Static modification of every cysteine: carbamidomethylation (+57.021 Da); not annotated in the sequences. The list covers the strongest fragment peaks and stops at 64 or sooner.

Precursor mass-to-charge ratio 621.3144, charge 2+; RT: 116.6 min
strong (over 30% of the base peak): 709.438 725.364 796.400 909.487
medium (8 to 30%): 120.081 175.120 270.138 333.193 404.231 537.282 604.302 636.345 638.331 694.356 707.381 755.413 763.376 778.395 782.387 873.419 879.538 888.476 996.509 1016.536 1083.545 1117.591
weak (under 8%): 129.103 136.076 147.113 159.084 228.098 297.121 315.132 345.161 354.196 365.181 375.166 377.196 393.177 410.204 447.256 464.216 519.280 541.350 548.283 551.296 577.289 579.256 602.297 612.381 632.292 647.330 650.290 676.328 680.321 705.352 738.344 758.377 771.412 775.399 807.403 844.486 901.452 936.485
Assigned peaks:
y1 +K	147.113
y2 +W	333.193
y3 +A	404.231
y4 +F	551.296
y5 +S	638.331
y6 +S	725.364
y7 +A	796.400
y8 +L	909.487
y9 +S	996.509
y10 +S	1083.545
y1-H2O	129.103
y7-H2O	778.395
b3-H2O	228.098
b4-H2O	315.132
int(ASSF)	393.177
immonium F	120.081
Proposed sequence: GTSSLASSFAWK, 0.99
PTMs: none
Monoisotopic mass: 1240.6088 Da
Precursor mass error: +4.4 ppm
Bond coverage: 10 of 11
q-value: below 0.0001
Organism: Toxoplasma gondii
Observed mass: 1240.614 Da
Stretches of unproven order: G1-T2

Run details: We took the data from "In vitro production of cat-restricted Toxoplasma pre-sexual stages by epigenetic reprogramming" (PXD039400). Organisms in this study: Homo sapiens and Toxoplasma gondii RH. Sample conditions: strain: RH AP2XII-1 mAID / AP2XI-2 mAID; material: infected human foreskin fibroblast cells; genotype: AP2XII-1 and AP2XI-2 conditional double knockdown (auxin-inducible degron); treatment: indole-3-acetic acid (AP2 depletion); time: 48 h; medium: DMEM with 10% fetal bovine serum. enzyme=trypsin. Instrument = Q Exactive HF.